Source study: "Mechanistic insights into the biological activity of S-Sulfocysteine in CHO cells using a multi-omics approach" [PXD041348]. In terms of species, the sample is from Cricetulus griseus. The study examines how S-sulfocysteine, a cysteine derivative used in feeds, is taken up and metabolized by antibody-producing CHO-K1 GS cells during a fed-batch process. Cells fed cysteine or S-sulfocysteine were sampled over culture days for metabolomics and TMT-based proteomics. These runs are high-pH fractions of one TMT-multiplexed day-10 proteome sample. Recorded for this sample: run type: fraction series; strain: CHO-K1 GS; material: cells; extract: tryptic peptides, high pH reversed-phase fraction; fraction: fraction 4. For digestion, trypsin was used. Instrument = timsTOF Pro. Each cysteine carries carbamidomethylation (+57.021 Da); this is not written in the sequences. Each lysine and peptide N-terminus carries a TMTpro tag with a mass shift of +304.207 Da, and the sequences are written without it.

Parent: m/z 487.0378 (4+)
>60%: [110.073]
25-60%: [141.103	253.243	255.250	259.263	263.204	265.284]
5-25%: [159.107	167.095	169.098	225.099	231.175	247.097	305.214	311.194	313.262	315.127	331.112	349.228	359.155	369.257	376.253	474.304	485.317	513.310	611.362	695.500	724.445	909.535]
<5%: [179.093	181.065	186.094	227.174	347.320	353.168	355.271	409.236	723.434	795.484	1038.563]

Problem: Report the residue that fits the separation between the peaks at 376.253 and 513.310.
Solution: The gap amounts to 137.057; the matching residue is histidine (H) at residue mass 137.059.

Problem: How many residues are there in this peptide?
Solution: Residues: 15.

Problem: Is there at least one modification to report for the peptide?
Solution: No, there is none to report.

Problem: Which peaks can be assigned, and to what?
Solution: 474.304 -> y4; 611.362 -> y5 +H; 724.445 -> y6 +I; 795.484 -> y7 +A; 909.535 -> y8 +N; 1038.563 -> y9 +E; 376.253 -> b1 +A; 513.310 -> b2 +H; 485.317 -> a2; 315.127 -> internal-ENA; 110.073 -> Imm-H; 305.214 -> cleaved tag

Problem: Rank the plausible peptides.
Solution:
  AHLPAIENAIHSVLR	very high

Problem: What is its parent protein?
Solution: IKBKB interacting protein (Ikbip, G3I2N0), residues 268 to 282.

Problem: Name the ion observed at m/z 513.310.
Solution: The ion b2 gives the peak at m/z 513.310; it corresponds to the first 2 residues (AH), charge 1+.

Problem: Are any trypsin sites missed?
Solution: Missed cleavages: none.